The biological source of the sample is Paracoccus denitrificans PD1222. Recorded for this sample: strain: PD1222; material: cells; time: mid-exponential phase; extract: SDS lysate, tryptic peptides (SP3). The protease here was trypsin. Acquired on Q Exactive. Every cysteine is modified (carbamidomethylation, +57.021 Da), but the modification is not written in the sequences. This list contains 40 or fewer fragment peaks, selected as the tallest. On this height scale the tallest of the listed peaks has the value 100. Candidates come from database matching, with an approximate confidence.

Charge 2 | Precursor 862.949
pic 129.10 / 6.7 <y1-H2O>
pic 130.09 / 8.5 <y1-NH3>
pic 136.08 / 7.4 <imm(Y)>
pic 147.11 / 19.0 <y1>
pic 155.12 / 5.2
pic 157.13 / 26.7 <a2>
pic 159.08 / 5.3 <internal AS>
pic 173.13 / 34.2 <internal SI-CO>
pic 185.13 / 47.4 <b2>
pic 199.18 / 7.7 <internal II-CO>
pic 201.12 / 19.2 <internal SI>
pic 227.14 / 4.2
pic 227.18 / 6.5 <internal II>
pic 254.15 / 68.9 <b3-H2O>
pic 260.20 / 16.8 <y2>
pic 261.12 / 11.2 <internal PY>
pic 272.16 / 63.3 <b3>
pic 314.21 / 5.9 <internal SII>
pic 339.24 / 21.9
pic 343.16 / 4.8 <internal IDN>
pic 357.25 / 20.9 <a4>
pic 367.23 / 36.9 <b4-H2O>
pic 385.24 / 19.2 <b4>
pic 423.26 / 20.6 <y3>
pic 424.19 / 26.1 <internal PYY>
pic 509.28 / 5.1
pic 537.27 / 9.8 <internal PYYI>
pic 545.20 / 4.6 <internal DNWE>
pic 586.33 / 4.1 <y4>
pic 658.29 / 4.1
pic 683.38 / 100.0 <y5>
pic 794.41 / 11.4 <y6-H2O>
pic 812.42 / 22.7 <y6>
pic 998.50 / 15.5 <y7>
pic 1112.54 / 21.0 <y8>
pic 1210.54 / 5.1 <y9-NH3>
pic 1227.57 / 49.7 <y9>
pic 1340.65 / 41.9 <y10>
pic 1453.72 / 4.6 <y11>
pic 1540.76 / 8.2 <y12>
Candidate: LASIIDNWEPYYIK
Posterior probability: 0.99
Modified residues: none
Chemical formula: C83H121N17O23
Calculated monoisotopic mass: 1723.8821 Da
Matched intensity: 95%
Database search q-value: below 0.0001
Order not shown by the fragments: L1-A2